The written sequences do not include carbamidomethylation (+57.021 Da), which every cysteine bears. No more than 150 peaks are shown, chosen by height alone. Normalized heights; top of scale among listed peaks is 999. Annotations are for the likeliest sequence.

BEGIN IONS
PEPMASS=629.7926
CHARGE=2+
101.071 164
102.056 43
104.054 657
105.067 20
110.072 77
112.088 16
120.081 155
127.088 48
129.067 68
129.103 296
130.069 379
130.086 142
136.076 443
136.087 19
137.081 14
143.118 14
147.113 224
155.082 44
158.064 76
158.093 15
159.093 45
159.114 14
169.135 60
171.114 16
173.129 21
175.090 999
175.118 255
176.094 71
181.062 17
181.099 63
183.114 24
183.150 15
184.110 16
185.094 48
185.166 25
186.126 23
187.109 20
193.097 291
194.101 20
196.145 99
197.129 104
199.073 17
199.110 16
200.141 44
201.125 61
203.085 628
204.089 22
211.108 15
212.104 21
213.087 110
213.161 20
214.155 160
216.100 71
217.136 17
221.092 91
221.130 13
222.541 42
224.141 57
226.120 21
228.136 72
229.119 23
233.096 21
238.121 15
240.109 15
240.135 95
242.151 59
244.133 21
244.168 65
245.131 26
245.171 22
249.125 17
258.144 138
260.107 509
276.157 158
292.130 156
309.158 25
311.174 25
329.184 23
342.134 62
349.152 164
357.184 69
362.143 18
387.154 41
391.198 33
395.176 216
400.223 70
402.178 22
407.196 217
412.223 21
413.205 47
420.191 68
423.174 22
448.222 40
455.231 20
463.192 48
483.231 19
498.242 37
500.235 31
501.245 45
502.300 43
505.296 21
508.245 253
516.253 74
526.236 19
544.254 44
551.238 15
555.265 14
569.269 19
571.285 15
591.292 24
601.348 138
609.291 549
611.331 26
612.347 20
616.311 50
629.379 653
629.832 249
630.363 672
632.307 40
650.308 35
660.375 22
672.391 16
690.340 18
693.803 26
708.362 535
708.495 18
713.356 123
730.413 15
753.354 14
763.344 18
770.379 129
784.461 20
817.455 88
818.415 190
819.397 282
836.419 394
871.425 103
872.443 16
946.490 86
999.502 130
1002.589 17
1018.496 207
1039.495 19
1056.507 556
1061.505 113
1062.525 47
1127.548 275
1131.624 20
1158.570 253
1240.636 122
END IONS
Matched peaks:
m/z 147.113: y_1 +K
m/z 276.157: y_2 +E
m/z 407.196: y_3 +M
m/z 508.245: y_4 +T
m/z 609.291: y_5 +T
m/z 708.362: y_6 +V
m/z 836.419: y_7 +Q
m/z 1056.507: y_9 +GY
m/z 1127.548: y_10 +A
m/z 203.085: b_2 +MA
m/z 260.107: b_3 +G
m/z 423.174: b_4 +Y
m/z 129.103: y_1-H2O
m/z 130.086: y_1-NH3
m/z 258.144: y_2-H2O
m/z 818.415: y_7-H2O
m/z 819.397: y_7-NH3
m/z 555.265: y_10-H2O++
m/z 175.090: a_2
m/z 395.176: a_4
m/z 129.067: int AG
m/z 173.129: int VT-CO
m/z 183.114: int VT-H2O
m/z 193.097: int GY-CO
m/z 200.141: int QV-CO
m/z 201.125: int VT
m/z 221.092: int GY
m/z 228.136: int QV
m/z 233.096: int TM
m/z 292.130: int YQ
m/z 311.174: int QVT-H2O
m/z 329.184: int QVT
m/z 349.152: int GYQ
m/z 391.198: int YQV
m/z 420.191: int AGYQ
m/z 448.222: int GYQV
m/z 101.071: imm(Q)
m/z 102.056: imm(E)
m/z 104.054: imm(M)
m/z 136.076: imm(Y)
m/z 137.081: imm(Y) isotope
m/z 176.094: a_2 isotope
m/z 194.101: int GY-CO isotope
m/z 204.089: b_2 isotope
Call: MAGYQVTTMEK [99%]
Mass error: -2.1 ppm; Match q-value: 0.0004; Protein's organism: Sordaria macrospora; Measured neutral mass: 1257.571 Da; Cleavage: one end was not made by the enzyme

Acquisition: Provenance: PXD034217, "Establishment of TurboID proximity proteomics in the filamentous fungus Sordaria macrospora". Taxonomy: Sordaria macrospora. Recorded for this sample: material: mycelium; medium: Sordaria Westergaard's medium with 50 nM biotin and 40 mg/L arginine; time: 4 days growth; treatment: biotin boost 10 µM, 30 min; extract: biotin affinity purification (Strep-Tactin). Proteins were proteolysed with trypsin. MS used: Q Exactive HF. Fragment m/z values are singly charged equivalents where a charge could be assigned, and as recorded otherwise.